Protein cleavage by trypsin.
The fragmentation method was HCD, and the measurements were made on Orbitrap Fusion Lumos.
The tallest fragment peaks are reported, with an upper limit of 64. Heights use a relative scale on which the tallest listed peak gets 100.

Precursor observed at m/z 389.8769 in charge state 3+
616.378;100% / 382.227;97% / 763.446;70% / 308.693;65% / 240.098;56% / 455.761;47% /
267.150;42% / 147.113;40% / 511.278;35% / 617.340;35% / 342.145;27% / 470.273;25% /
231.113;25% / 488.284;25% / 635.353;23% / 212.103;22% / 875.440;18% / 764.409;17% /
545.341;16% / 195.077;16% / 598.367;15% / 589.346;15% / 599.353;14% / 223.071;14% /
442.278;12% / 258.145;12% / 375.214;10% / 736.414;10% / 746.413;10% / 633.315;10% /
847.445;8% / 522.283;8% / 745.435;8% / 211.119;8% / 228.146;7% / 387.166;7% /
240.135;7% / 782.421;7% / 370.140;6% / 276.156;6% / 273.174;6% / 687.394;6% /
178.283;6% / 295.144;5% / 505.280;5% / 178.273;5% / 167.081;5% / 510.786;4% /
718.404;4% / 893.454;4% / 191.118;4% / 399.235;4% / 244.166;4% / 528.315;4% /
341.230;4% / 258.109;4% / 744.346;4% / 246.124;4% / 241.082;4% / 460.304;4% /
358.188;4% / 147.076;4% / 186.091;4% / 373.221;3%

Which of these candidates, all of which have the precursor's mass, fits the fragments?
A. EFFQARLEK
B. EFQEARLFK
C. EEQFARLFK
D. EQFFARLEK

D; EQFFARLEK.

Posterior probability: 0.99
Fragment ions:
m/z 147.11: y1
m/z 228.15: int. AR
m/z 240.10: b2-H2O
m/z 241.08: b2-NH3
m/z 258.11: b2
m/z 258.15: y2-H2O
m/z 267.15: int. FF-CO
m/z 273.17: y4 2+
m/z 276.16: y2
m/z 295.14: int. FF
m/z 308.69: y5 2+
m/z 341.23: int. ARL
m/z 373.22: y6-H2O 2+
m/z 375.21: int. FAR
m/z 382.23: y6 2+
m/z 387.17: b3-H2O
m/z 399.24: int. RLE
m/z 455.76: y7 2+
m/z 470.27: int. ARLE
m/z 510.79: y8-H2O 2+
m/z 511.28: y8-NH3 2+
m/z 522.28: int. FFAR
m/z 528.32: y4-NH3
m/z 545.34: y4
m/z 598.37: y5-H2O
m/z 599.35: y5-NH3
m/z 616.38: y5
m/z 745.44: y6-H2O
m/z 746.41: y6-NH3
m/z 763.45: y6
m/z 875.44: b7-NH3